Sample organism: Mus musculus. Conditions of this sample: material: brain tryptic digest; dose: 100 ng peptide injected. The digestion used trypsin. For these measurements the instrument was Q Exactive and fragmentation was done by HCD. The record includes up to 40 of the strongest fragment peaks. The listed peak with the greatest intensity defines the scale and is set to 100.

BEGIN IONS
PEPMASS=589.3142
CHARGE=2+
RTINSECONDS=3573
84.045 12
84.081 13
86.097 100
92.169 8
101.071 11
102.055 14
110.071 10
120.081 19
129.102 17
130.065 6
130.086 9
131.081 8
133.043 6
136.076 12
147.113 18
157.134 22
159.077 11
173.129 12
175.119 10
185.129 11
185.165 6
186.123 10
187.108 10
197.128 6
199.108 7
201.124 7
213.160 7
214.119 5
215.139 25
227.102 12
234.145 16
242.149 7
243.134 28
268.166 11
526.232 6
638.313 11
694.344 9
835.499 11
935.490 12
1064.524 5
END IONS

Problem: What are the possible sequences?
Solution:
#1 IELQMTLDSK - 0.99

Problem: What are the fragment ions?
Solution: 147.113 = y1, 234.145 = y2, 694.344 = y6, 935.490 = y8, 1064.524 = y9, 243.134 = b2, 129.102 = y1-H2O, 130.086 = y1-NH3, 215.139 = a2, 242.149 = int(LQ), 84.045 = imm E-H2O, 84.081 = imm K-NH3, 86.097 = imm L/I, 101.071 = imm Q, 102.055 = imm E

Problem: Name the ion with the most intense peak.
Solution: Peak at m/z 86.097, assigned imm L/I: the immonium ion of leucine or isoleucine.

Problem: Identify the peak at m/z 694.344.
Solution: Ion: y6. m/z: 694.344. Corresponds to the last 6 residues (MTLDSK), charge 1+.

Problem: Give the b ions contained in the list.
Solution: b2.